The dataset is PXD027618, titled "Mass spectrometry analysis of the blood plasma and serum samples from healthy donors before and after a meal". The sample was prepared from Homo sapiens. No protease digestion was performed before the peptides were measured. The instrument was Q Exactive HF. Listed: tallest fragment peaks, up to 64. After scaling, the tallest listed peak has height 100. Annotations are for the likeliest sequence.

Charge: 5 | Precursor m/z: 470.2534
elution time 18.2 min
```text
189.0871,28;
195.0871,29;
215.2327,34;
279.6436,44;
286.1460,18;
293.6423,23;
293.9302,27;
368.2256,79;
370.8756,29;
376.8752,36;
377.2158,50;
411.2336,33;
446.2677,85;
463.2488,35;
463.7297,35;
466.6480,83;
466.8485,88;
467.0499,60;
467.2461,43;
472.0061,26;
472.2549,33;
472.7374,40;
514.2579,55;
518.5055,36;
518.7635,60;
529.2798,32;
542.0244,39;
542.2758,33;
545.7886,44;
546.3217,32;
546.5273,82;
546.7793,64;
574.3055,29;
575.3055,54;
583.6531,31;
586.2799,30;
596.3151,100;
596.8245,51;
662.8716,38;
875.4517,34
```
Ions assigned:
* 446.2677 = y4
* 575.3055 = y5
* 875.4517 = y8
* 545.7886 = y10^2
* 596.3151 = y11^2
* 286.1460 = b2
* 586.2799 = b4
* 293.6423 = b4^2
* 472.7374 = b7^2
* 529.2798 = b8^2
* 279.6436 = y5-NH3^2
* 463.7297 = b7-H2O^2
* 466.6480 = parent-H2O^5
* 466.8485 = parent-NH3^5
* 467.0499 = parent-NH3^5 M+1
* 467.2461 = parent-NH3^5 M+2
* 596.8245 = y11^2 M+1
Peptide matches:
1. REYHTEKLVTSKGDKELRTG (fairly confident)
PTMs: none
Precursor mass error: +0.6 ppm
Backbone bonds with an ion: 9 of 19
From protein: Fibrinogen alpha chain (FGA, P02671)
Species: Homo sapiens
Residues the ladder does not order: R1-E2, Y3-H4, T5-K7, S11-K12, G13-K15, L17-G20